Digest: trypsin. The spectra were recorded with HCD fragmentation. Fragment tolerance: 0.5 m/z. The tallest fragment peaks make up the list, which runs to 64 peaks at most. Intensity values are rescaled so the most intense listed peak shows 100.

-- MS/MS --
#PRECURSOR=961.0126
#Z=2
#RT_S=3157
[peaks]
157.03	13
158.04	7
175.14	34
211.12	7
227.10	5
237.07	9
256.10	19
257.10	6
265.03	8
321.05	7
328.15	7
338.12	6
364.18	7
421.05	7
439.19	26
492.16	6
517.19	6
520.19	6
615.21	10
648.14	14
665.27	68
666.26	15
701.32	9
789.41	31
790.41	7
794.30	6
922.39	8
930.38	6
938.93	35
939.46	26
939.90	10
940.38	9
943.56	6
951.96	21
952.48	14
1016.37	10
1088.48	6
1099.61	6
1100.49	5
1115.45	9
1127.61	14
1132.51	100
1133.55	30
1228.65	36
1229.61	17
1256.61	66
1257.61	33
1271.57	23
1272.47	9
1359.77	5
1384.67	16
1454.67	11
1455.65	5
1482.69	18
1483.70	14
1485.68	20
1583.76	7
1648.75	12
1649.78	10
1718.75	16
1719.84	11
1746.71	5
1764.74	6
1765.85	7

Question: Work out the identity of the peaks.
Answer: 175.14 = y1+, 338.12 = y2+, 439.19 = y3+, 665.27 = y5+, 794.30 = y6+, 922.39 = y7+, 1132.51 = y9+, 701.32 = y11++, 1764.74 = y14+, 157.03 = b2+, 256.10 = b3+, 520.19 = b5+, 789.41 = b7+, 1127.61 = b10+, 1256.61 = b11+, 1482.69 = b13+, 1583.76 = b14+, 321.05 = y2-NH3+, 421.05 = y3-H2O+, 1115.45 = y9-NH3+, 1271.57 = y10-NH3+, 1384.67 = y11-NH3+, 1485.68 = y12-NH3+, 1648.75 = y13-NH3+, 615.21 = b6-H2O+, 492.16 = a5+, 1099.61 = a10+, 1228.65 = a11+, 951.96 = precursor-H2O++, 666.26 = y5+ M+1, 790.41 = b7+ M+1, 1133.55 = y9+ M+1, 1257.61 = b11+ M+1, 1272.47 = y10-NH3+ M+1, 1483.70 = b13+ M+1, 1649.78 = y13-NH3+ M+1, 1765.85 = y14+ M+1

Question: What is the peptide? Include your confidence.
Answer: GVVYTIRPLQEPETYR
Probability correct: 99%

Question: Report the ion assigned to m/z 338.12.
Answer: The peak at m/z 338.12 is the ion y2+, which here means the last 2 residues (YR), charge 1+.

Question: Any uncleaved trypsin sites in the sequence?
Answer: The peptide contains none.